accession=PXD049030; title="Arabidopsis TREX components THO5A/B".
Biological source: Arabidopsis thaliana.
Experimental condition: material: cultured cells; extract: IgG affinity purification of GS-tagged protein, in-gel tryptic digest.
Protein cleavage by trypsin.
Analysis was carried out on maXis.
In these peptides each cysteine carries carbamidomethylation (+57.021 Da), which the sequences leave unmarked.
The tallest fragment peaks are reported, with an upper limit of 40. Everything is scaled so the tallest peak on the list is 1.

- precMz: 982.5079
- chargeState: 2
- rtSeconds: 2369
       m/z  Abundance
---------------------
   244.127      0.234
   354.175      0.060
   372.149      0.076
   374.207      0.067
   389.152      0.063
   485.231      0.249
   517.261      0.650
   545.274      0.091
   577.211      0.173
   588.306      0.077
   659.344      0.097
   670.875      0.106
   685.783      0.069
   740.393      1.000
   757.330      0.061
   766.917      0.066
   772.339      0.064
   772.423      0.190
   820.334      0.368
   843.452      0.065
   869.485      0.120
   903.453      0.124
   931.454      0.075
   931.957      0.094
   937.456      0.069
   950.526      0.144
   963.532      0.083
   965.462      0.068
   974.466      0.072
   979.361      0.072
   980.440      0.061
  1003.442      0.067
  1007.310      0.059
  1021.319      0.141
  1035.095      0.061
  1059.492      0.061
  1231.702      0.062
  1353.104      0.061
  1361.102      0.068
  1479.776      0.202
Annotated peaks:
y16 2+: 740.39
y5: 517.26
b4: 485.23
y16: 1479.78
y8: 772.42
y7: 659.34
y6: 588.31
int NEQ: 372.15
b9: 937.46
y9: 843.45
What it could be:
  INEQPGPSNALALAAPEGSK | 0.90
PTMs: none | Calculated mass: 1963.0011 Da | Mass error: +0.1 ppm | Backbone bonds with an ion: 7 of 19 | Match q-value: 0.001 | From protein: (thale cress) hypothetical protein (AXX17_At4g18600, A0A178V324) | Protein positions: 75-94